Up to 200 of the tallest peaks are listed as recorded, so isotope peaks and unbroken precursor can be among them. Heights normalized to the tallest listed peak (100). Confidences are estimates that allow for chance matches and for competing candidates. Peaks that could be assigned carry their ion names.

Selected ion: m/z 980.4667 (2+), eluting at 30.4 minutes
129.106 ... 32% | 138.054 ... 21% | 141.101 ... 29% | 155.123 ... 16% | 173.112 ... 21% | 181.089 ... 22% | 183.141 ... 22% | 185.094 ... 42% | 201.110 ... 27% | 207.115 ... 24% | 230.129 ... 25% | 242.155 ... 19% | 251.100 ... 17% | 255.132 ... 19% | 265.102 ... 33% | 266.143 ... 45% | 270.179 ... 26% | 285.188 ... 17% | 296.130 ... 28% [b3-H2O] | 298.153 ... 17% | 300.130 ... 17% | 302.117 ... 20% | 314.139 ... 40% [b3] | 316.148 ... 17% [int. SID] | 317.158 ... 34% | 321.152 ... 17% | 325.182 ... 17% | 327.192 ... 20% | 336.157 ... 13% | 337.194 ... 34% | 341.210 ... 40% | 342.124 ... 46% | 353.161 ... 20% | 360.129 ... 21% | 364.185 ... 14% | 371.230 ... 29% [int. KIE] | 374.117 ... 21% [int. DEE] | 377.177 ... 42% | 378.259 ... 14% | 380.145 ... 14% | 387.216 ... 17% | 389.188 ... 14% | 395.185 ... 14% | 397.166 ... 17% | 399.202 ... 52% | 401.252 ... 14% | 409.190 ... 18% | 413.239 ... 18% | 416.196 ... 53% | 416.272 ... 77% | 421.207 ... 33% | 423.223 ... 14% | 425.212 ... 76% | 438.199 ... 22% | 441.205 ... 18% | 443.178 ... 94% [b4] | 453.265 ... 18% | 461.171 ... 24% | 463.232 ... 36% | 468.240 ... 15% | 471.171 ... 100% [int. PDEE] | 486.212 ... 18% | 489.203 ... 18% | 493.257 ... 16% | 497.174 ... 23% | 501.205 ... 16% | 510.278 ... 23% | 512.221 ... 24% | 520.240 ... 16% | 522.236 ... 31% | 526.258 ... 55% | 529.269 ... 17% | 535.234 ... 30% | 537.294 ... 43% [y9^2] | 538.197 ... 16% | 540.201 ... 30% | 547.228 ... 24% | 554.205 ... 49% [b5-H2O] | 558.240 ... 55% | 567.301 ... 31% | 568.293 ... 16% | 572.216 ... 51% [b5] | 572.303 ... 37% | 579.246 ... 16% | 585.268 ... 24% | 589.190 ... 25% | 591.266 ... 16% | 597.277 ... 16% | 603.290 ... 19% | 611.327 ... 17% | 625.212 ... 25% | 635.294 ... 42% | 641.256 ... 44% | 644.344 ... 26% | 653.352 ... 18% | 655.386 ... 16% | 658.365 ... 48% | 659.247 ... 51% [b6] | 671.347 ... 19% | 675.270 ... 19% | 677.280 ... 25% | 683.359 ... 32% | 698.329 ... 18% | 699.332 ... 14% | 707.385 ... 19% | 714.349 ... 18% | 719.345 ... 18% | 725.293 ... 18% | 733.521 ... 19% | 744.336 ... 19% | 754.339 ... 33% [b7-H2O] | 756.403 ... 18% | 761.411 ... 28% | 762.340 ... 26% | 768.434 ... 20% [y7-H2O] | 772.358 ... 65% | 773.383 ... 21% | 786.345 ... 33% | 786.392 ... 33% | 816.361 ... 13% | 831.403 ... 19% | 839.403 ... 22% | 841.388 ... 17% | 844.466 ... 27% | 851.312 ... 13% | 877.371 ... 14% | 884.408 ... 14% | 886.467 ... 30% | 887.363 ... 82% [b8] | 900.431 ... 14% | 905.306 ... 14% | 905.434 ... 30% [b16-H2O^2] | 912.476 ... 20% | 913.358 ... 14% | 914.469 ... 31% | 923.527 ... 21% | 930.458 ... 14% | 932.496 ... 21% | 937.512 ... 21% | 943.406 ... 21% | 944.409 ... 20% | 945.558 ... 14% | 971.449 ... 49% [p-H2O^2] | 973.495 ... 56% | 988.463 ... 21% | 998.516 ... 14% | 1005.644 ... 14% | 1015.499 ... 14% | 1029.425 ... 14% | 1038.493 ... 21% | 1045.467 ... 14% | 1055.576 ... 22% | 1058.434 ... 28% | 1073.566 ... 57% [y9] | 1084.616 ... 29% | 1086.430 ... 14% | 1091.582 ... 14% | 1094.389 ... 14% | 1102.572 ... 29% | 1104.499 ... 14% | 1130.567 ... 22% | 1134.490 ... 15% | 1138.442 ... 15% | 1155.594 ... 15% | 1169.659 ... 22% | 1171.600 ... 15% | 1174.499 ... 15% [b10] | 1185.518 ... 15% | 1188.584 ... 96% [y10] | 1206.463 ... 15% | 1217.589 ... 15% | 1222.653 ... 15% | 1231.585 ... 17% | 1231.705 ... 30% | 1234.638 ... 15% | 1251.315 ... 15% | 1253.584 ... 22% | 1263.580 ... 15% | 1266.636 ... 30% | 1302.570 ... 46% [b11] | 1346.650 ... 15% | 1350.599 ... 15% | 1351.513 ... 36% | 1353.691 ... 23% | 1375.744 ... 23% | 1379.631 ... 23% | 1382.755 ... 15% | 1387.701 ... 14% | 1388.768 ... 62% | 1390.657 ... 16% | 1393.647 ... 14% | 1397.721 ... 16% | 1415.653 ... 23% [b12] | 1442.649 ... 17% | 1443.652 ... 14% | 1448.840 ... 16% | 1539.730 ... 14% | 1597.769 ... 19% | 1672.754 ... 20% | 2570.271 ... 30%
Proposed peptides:
1. TPDEESIDWTKIEPSVN, high
Formula: C85H130N20O33 | Explained intensity: 19% | Bonds covered: 9 of 16 | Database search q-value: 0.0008 | Species: Homo sapiens | Observed mass: 1958.919 Da

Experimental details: Organism(s): Homo sapiens. Sample details: run type: fraction series; strain: IHW09043; material: HLA-homozygous B lymphoblastoid cells; medium: RPMI with 15% fetal bovine serum and sodium pyruvate; extract: HLA-DQ-bound peptides (SPVL3 antibody affinity eluate); fraction: RP-HPLC fraction 22. Digestion protocol: none (no protease). Run on TripleTOF 5600.